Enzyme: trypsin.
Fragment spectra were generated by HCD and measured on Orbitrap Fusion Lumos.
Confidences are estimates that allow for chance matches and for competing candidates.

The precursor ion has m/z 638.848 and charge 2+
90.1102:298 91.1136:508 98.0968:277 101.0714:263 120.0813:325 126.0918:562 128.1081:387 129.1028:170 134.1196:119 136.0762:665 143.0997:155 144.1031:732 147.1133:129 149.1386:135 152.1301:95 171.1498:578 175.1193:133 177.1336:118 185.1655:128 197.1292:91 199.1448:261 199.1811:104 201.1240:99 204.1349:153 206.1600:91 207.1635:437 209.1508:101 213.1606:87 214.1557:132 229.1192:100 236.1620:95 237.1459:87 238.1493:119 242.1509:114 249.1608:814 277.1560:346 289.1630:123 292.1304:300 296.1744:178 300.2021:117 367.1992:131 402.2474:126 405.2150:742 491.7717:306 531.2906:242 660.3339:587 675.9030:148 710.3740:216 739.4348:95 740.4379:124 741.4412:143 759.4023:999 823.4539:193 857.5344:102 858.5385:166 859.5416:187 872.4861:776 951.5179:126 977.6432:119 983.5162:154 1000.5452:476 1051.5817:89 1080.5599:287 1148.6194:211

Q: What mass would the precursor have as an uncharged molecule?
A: 1275.681 Da, which is the difference m/z − 1.00728 multiplied by 2.

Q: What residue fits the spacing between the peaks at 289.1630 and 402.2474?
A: The residue mass of leucine or isoleucine (L/I) is 113.0841, which matches the gap of 113.0844.

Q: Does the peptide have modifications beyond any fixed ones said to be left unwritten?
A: None to report.

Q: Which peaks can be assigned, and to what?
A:
mz,ion
175.1193,y1 +R
289.1630,y2 +N
402.2474,y3 +I
531.2906,y4 +E
660.3339,y5 +E
759.4023,y6 +V
872.4861,y7 +I
1000.5452,y8 +Q
277.1560,b2 +IY
405.2150,b3 +Q
983.5162,y8-NH3
491.7717,y8-H2O 2+
249.1608,a2
101.0714,imm(Q)
136.0762,imm(Y)

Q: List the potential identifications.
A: IYQIVEEINR, probability 99%

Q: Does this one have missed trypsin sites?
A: None present.